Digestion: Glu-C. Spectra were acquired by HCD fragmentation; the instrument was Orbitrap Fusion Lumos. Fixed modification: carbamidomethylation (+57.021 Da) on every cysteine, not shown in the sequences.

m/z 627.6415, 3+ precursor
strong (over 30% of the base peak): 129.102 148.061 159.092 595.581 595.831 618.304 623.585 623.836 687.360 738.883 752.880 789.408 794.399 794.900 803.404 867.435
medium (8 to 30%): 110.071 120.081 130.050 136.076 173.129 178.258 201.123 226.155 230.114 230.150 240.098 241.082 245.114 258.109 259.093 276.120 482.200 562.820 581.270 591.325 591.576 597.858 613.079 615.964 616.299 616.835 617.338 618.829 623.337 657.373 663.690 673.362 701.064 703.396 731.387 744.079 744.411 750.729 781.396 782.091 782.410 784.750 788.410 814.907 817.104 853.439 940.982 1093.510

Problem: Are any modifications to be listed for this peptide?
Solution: No, nothing to report.

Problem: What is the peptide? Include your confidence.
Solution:
1) MRTTQLGPGRFQMTQE | 99%

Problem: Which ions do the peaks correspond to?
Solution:
  120.08 F immonium
  130.05 y1-H2O+
  148.06 y1+
  258.11 y2-H2O+
  259.09 y2-NH3+
  276.12 y2+
  618.30 b5+
  623.34 b11++
  687.36 b12++
  703.40 a6+
  731.39 b6+
  752.88 b13++
  788.41 b7+
  794.40 b14-H2O++
  794.90 b14-H2O++ iso1
  803.40 b14++
  867.44 b15++
  1093.51 y9+

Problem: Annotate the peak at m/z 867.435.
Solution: What appears at m/z 867.435 is b15++, namely the first 15 residues (MRTTQLGPGRFQMTQ), charge 2+.

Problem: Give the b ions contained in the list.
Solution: b5, b6, b7, b11, b12, b13, b14 and b15.

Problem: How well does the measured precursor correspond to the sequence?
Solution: Calculation gives m/z 627.6417, hence an error of -0.3 ppm.